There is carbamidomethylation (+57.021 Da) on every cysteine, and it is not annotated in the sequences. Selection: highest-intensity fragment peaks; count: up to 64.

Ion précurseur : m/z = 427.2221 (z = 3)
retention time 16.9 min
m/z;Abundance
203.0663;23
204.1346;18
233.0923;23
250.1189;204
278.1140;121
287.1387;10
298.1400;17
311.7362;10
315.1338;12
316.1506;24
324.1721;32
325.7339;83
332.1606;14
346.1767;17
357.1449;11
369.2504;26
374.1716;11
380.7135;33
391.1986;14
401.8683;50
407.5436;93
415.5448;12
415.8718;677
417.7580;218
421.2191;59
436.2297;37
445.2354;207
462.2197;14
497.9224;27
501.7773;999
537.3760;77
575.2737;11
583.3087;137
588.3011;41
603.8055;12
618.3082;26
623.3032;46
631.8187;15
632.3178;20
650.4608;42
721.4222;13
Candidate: NYIEIGKEEGK, probability 99%
Theoretical neutral mass: 1278.6456 Da
Backbone bonds with an ion: 7 of 10
Order not fixed by the main ion series: G6-K7, G10-K11
Ions assigned: 501.7773 -> y9++, 445.2354 -> y8++, 250.1189 -> a2, 583.3087 -> y10++, 278.1140 -> b2, 421.2191 -> p-H2O+++, 436.2297 -> y8-H2O++, 380.7135 -> y7++, 324.1721 -> y6++, 316.1506 -> y3-NH3, 204.1346 -> y2, 462.2197 -> y4, 391.1986 -> b3, 374.1716 -> b3-NH3

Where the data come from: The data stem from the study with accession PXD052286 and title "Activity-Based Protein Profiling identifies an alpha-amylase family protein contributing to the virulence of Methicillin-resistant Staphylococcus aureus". Sample: Staphylococcus aureus. Sample details: strain: USA300 JE2; material: cells; medium: tryptic soy agar with 100 mM MgCl2; time: 24 h growth; extract: streptavidin enrichment of probe-labelled proteins. The peptides come from proteins digested with trypsin. Instrument: LTQ Orbitrap; fragmentation: CID.